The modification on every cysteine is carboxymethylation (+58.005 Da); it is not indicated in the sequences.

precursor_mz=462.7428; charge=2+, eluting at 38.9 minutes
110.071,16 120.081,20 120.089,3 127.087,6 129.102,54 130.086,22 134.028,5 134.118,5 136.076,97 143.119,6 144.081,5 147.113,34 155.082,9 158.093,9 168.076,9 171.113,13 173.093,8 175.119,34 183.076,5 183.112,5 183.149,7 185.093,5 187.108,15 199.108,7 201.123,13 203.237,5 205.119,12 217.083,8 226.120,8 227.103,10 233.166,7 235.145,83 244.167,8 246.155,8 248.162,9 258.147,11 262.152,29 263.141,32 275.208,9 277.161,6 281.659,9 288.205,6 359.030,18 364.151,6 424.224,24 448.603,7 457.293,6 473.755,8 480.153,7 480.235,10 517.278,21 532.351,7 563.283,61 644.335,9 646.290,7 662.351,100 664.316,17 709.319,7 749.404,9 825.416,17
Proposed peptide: VYVTAESR
Match confidence: almost certain, 99%
Theoretical neutral mass: 923.4712 Da
Share of listed intensity explained: 51%
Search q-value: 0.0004
Protein match: Tyrosine-protein kinase ABL2 (ABL2, P42684)
Matched peaks:
y1	175.119
y2	262.152
y5	563.283
y6	662.351
y7	825.416
b2	263.141
y1-NH3	158.093
y6-H2O	644.335
a2	235.145
int. TA-H2O	155.082
int. TA	173.093
int. VT-H2O	183.112
int. VT	201.123
int. ES	217.083
imm Y	136.076

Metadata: Sample from Homo sapiens. Experimental condition: material: immortalized podocytes, streptavidin pulldown; treatment: BioID bait Cdc42; genotype: wild type. Enzyme: trypsin. Tandem mass spectra were obtained on Orbitrap Fusion.